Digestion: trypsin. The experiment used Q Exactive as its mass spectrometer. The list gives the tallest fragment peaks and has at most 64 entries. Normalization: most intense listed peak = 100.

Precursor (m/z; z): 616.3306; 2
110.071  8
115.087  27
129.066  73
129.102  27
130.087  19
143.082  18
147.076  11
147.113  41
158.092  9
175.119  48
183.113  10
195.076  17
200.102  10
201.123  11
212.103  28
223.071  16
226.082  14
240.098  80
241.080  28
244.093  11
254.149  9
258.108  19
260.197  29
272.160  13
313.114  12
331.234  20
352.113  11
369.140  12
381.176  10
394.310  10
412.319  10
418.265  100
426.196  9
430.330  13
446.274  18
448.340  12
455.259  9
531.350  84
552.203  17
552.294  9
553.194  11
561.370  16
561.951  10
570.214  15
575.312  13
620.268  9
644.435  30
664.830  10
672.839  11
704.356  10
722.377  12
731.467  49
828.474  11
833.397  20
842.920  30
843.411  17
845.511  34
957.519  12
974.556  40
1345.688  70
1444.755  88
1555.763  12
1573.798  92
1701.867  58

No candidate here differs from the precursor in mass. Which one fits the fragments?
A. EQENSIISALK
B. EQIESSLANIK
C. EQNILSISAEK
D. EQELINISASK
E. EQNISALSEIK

A (EQENSIISALK). The b and y ions that match come to 10 for A, 4 for B, 3 for C, 4 for D and 5 for E.

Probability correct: 99%
Peak assignments:
mz,ion
129.102,y1-H2O
130.087,y1-NH3
147.113,y1
240.098,b2-H2O
241.080,b2-NH3
254.149,internal ISA-H2O
258.108,b2
260.197,y2
272.160,internal ISA
331.234,y3
369.140,b3-H2O
418.265,y4
531.350,y5
570.214,b5-H2O
644.435,y6
731.467,y7
845.511,y8
957.519,y9-NH3
974.556,y9
Probable co-eluting peptide: AAQEVNQLREEESALR (3+), giving b2 143.082, y1 175.119, y4 446.274, y5 575.312, y6 704.356, y7 833.397